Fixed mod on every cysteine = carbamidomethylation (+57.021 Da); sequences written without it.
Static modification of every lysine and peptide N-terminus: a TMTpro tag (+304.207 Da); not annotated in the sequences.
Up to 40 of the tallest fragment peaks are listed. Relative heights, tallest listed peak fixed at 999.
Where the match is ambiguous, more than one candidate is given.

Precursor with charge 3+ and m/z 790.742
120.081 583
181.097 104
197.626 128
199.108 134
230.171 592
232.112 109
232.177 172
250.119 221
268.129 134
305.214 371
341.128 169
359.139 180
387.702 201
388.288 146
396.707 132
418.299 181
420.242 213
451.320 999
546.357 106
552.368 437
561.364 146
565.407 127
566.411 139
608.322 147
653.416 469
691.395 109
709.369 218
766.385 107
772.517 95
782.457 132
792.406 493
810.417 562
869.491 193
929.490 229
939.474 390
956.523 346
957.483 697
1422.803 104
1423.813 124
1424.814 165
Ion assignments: y1 +K (451.32); y2 +T (552.37); y3 +T (653.42); y4 +E (782.46); y5 +S (869.49); y6 +S (956.52); b1 +D (420.24); b3 +ST (608.32); b4 +T (709.37); b5 +T (810.42); b6 +F (957.48); b5-18 (792.41); b6-18 (939.47); a6 (929.49); int. PT-18 (181.10); int. PT (199.11); int. PTC-18 (341.13); int. PTC (359.14); immonium F (120.08); cleaved tag (305.21)
Suggested sequence: DSTTTFPTCVSSETTK
How sure: 0.99
Alternatives: none
PTMs: only the fixed ones
Chemical formula: C88[13C]14H166N20[15N]4O37S
Calculated mass: 2369.1918 Da
Backbone bonds with an ion: 11 of 15
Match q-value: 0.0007
Order not fixed by the main ion series: S2-T3, P7-V10

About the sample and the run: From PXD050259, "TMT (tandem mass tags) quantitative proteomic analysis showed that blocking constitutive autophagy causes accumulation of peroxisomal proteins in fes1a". The sample was sourced from Arabidopsis thaliana. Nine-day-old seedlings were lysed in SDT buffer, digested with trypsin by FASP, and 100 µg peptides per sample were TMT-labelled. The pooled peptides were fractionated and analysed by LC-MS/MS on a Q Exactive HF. The sample: material: seedlings; medium: MS solid medium. Proteolysis: trypsin. Mass spectrometer: Q Exactive HF. Fragmentation method: HCD.